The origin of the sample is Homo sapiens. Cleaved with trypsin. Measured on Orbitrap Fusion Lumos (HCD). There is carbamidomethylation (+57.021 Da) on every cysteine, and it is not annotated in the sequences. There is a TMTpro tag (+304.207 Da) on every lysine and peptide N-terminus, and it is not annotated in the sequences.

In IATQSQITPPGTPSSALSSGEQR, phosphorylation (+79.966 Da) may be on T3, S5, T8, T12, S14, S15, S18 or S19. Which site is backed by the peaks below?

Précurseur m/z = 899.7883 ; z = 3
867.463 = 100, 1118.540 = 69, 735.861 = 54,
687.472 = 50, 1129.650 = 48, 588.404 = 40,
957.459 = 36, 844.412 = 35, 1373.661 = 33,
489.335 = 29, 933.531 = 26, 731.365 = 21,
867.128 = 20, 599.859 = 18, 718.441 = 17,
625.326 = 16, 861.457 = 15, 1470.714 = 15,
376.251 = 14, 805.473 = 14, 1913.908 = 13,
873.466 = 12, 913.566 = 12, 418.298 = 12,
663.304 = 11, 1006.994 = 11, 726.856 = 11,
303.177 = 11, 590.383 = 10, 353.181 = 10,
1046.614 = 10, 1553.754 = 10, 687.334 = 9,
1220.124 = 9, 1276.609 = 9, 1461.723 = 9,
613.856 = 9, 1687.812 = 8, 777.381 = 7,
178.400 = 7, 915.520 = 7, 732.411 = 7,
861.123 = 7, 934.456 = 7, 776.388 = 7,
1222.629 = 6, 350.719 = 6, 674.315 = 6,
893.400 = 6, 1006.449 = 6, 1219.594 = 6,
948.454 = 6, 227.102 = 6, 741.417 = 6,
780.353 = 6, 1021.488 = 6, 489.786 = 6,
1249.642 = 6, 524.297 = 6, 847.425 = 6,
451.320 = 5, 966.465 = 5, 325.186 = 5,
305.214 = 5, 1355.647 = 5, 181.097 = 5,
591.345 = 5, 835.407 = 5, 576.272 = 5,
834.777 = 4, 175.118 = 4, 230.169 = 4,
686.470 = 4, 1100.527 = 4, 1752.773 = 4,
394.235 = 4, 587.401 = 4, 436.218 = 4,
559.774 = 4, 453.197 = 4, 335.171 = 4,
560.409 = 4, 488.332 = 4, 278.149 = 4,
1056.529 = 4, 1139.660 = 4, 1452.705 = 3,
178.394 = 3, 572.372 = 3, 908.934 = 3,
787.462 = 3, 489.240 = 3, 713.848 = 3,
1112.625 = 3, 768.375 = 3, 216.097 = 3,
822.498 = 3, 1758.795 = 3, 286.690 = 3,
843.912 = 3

T8, not S5, is consistent with b5 at 805.473, b6 at 933.531 and b7 at 1046.614. The ions y15^2 at 735.861, y14 at 1373.661 and y15 at 1470.714 fit T8 and not T12. A modification at T8 accounts for b4 at 718.441, b5 at 805.473 and b6 at 933.531, whereas one at T3 does not. With the modification at T8, the peptide reads IATQSQIT(ph)PPGTPSSALSSGEQR.

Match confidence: high
Peak assignments:
175.12 → y1
303.18 → y2
489.24 → y4
576.27 → y5
663.30 → y6
776.39 → y7
847.43 → y8
934.46 → y9
1021.49 → y10
1118.54 → y11
559.77 → y11^2
1219.59 → y12
1276.61 → y13
1373.66 → y14
687.33 → y14^2
1470.71 → y15
735.86 → y15^2
418.30 → b1
489.34 → b2
590.38 → b3
718.44 → b4
805.47 → b5
933.53 → b6
1046.61 → b7
1100.53 → y11-H2O
1355.65 → y14-H2O
1452.71 → y15-H2O
726.86 → y15-H2O^2
1553.75 → y16-H3PO4
777.38 → y16-H3PO4^2
572.37 → b3-H2O
787.46 → b5-H2O
915.52 → b6-H2O
1129.65 → b8-H3PO4
1461.72 → b11-NH3
867.13 → prec-H3PO4^3
216.10 → internal QS
353.18 → internal PPGT
305.21 → tag ion